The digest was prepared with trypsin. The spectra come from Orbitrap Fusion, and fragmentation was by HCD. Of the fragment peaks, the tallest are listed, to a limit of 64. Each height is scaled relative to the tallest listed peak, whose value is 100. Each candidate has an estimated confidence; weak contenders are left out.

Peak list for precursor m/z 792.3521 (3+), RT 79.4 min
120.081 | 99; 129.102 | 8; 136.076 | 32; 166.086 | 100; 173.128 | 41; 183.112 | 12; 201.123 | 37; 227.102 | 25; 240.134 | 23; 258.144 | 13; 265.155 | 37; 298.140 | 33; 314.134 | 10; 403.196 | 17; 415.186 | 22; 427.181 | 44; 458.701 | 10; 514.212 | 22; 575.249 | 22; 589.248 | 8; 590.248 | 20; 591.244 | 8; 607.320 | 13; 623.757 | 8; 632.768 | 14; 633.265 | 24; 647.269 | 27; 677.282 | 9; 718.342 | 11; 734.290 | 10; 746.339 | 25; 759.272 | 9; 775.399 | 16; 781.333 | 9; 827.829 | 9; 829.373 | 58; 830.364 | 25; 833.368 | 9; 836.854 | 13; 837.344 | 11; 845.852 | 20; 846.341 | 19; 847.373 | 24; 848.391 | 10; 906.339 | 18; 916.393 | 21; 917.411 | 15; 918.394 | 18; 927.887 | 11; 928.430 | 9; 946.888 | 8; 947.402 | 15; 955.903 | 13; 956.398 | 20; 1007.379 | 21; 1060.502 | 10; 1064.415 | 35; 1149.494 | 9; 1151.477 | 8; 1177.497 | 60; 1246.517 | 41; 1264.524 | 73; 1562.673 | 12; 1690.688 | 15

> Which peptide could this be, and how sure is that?
1. GSETSHC(+57.02)FTGLSPEAEYGVTVF (confident)

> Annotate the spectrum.
166.086 y1, 265.155 y2, 759.272 b7, 906.339 b8, 1007.379 b9, 1064.415 b10, 1177.497 b11, 589.248 b11 2+, 1264.524 b12, 632.768 b12 2+, 781.333 b15 2+, 1690.688 b16, 845.852 b16 2+, 955.903 b18 2+, 1246.517 b12-H2O, 623.757 b12-H2O 2+, 836.854 b16-H2O 2+, 918.394 b17-H2O 2+, 946.888 b18-H2O 2+, 1149.494 a11, 173.128 internal LS-CO, 183.112 internal LS-H2O, 201.123 internal LS, 227.102 internal PE, 240.134 internal GLS-H2O, 258.144 internal GLS, 298.140 internal PEA, 314.134 internal SPE, 427.181 internal PEAE, 590.248 internal PEAEY, 647.269 internal PEAEYG, 120.081 imm F, 136.076 imm Y, 956.398 b18 2+ 13C

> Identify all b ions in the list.
b7, b8, b9, b10, b11, b12, b15, b16 and b18.